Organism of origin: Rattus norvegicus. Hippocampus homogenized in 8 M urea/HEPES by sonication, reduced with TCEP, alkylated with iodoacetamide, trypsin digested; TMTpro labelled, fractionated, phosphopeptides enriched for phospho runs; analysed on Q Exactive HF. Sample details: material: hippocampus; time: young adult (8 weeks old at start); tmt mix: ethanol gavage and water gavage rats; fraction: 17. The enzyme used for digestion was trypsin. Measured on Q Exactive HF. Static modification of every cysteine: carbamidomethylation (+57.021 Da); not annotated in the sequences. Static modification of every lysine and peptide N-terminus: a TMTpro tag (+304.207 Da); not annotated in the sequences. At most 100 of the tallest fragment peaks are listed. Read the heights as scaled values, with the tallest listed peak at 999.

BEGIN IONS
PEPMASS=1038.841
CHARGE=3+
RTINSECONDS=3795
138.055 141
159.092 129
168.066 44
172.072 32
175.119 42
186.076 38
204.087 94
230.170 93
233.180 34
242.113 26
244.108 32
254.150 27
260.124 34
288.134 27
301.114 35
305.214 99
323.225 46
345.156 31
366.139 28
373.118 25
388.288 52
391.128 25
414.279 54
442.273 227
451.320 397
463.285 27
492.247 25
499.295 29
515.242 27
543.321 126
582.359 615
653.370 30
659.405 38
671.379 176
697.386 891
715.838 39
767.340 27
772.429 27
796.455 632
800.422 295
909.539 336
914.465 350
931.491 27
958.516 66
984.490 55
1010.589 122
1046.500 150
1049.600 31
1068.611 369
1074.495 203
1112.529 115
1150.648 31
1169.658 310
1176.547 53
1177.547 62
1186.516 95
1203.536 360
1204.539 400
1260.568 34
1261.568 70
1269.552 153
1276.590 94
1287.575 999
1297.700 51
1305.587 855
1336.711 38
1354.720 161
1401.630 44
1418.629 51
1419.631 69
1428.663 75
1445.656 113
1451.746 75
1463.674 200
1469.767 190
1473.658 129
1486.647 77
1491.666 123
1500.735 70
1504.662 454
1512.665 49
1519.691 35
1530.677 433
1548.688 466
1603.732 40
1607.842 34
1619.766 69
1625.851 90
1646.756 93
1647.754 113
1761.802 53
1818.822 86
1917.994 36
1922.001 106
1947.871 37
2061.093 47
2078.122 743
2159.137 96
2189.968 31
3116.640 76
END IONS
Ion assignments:
| m/z | ion |
|---|---|
| 451.32 | y(1) +K |
| 582.36 | y(2) +M |
| 697.39 | y(3) +D |
| 796.46 | y(4) +V |
| 909.54 | y(5) +L |
| 1010.59 | y(6) +T |
| 1297.70 | y(9) +ETG |
| 1354.72 | y(10) +G |
| 442.27 | b(1) +H |
| 543.32 | b(2) +T |
| 671.38 | b(3) +Q |
| 800.42 | b(4) +E |
| 914.47 | b(5) +N |
| 1074.50 | b(6) +C |
| 1203.54 | b(7) +E |
| 1646.76 | b(11) |
| 1049.60 | y(7)-18 |
| 1150.65 | y(8)-18 |
| 1336.71 | y(10)-18 |
| 1451.75 | y(11)-17 |
| 653.37 | b(3)-18 |
| 1186.52 | b(7)-17 |
| 414.28 | a(1) |
| 772.43 | a(4) |
| 1046.50 | a(6) |
| 172.07 | int(NG) |
| 242.11 | int(TGT-18) |
| 244.11 | int(WG) |
| 260.12 | int(TGT) |
| 288.13 | int(TW) |
| 301.11 | int(NGE) |
| 345.16 | int(TWG) |
| 373.12 | int(CET-18) |
| 391.13 | int(CET) |
| 159.09 | immonium W |
| 305.21 | whole tag |
| 1204.54 | b(7) 13C |
| 1647.75 | b(11) 13C |
Proposed peptides:
1) HTQENCETWGVNGETGTLVDMK: very strong, 99%
Formula: C119[13C]14H210N32[15N]4O45S2
Share of listed intensity explained: 44%
Backbone bonds with an ion: 16 of 21
Precursor neutral mass: 3113.501 Da